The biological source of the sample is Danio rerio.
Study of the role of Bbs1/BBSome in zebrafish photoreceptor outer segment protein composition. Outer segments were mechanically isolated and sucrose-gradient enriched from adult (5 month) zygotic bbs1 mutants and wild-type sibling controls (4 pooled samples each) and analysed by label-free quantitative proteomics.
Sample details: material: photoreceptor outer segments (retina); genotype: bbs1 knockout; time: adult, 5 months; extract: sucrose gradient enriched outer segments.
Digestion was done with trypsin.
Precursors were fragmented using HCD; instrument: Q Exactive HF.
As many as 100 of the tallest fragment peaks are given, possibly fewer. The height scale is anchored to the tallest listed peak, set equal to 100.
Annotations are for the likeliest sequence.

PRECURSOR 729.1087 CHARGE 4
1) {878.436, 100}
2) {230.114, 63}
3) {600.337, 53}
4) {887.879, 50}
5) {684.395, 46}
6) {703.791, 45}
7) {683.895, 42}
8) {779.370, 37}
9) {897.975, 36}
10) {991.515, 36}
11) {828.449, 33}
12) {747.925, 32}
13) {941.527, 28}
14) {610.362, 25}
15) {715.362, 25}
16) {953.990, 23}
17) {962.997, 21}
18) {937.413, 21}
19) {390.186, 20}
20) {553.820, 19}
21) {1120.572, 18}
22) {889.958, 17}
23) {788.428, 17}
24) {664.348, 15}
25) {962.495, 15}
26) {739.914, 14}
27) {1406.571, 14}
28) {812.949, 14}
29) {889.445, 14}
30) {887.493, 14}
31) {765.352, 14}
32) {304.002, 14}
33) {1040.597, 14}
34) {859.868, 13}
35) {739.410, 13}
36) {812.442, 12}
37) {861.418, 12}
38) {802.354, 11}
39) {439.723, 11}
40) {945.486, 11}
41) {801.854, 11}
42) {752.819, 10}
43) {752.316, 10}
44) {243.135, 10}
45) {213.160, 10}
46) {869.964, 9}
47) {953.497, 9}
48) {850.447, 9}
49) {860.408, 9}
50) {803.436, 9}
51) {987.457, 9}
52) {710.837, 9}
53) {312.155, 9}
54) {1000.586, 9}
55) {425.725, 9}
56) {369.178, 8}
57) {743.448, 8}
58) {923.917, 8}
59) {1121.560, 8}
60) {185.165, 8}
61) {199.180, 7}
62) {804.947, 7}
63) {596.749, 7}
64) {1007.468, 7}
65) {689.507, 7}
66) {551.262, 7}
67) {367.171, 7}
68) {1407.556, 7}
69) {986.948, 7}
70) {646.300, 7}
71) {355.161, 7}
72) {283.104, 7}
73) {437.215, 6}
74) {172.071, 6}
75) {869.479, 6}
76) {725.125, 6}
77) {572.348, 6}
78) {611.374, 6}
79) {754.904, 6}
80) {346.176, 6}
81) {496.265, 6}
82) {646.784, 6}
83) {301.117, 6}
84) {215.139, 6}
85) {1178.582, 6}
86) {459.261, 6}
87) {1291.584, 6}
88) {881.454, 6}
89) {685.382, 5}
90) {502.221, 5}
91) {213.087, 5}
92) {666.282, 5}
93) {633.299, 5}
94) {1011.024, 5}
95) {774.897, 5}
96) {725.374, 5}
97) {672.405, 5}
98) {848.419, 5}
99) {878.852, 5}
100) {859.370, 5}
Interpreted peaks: 600.337 is y(5), 715.362 is y(6) +D, 828.449 is y(7) +I, 941.527 is y(8) +L, 1040.597 is y(9) +V, 633.299 is b(5), 596.749 is b(9)(2+), 1406.571 is b(11) +VD, 703.791 is b(11)(2+), 752.316 is b(12)(2+) +P, 801.854 is b(13)(2+) +V, 859.370 is b(14)(2+) +D, 887.879 is b(15)(2+) +G, 937.413 is b(16)(2+) +V, 986.948 is b(17)(2+) +V, 243.135 is y(4)-H2O(2+), 803.436 is y(15)-NH3(2+), 312.155 is internal VDP, 355.161 is internal PEQ, 369.178 is internal PVDG, 752.819 is b(12)(2+) M+1, 802.354 is b(13)(2+) M+1, 987.457 is b(17)(2+) M+1
Peptide candidates:
  RDFVDHC(cam)DFVDPVDGVVLIDPEQVK - 99%
Modified residues: carbamidomethylation on C7
Formula: C129H197N33O42S
Intensity explained: 28%
Bonds covered: 12 of 24
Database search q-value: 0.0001
Source protein: S-arrestin (sagb, Q4V8R0)
Observed mass: 2912.406 Da